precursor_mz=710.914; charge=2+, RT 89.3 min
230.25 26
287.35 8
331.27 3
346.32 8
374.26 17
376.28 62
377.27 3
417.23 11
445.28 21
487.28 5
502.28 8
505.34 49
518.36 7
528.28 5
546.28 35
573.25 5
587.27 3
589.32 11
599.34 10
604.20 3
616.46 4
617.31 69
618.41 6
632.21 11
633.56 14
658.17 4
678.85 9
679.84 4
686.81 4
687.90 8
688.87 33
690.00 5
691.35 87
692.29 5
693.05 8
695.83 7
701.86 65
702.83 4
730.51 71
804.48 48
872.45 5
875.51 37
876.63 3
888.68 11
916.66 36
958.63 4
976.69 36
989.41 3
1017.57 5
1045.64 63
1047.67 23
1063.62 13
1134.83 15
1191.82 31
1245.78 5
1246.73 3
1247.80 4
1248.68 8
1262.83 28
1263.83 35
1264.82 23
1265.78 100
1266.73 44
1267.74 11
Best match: [TMT6plex]-GSATALWEK[TMT6plex], probability 0.99
Mods: a TMT 6/10/11-plex tag on the N-terminus and a TMT 6/10/11-plex tag on K9
Chemical formula: C59[13C]8H107N13[15N]2O18
Calculated monoisotopic mass: 1419.8128 Da
Matched intensity: 63%
Backbone bonds with an ion: 8 of 8
Protein: N-acetyl-D-glucosamine kinase (PAPYR_4135, A0ABQ8UMP5)
Protein's organism: Paratrimastix pyriformis
Observed mass: 1419.813 Da
Residues the ladder does not order: none
Assigned peaks:
b(1) 287.35
a(2) 346.32
b(2) 374.26
y(1) 376.28
y(1) M+1 377.27
a(3) 417.23
b(3) 445.28
y(2)-H2O 487.28
y(2) 505.34
a(4) 518.36
b(4)-H2O 528.28
b(4) 546.28
a(5) 589.32
b(5)-H2O 599.34
b(5) 617.31
b(5) M+1 618.41
y(3) 691.35
y(3) M+1 692.29
precursor-H2O 2+ 701.86
b(6) 730.51
y(4) 804.48
y(5) 875.51
y(5) M+1 876.63
b(7) 916.66
y(6)-H2O 958.63
y(6) 976.69
a(8) 1017.57
b(8) 1045.64
y(7) 1047.67
y(8) 1134.83

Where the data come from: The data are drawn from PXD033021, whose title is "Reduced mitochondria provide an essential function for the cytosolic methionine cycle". Organism of origin: Paratrimastix pyriformis. Conditions of this sample: material: cells; tmt channels: differential centrifugation subcellular fractions (LOPIT). Proteolytic enzyme: trypsin. Peptides were fragmented with CID and the spectra were recorded on Orbitrap Fusion. Expect fragment mass errors of up to 0.5 m/z.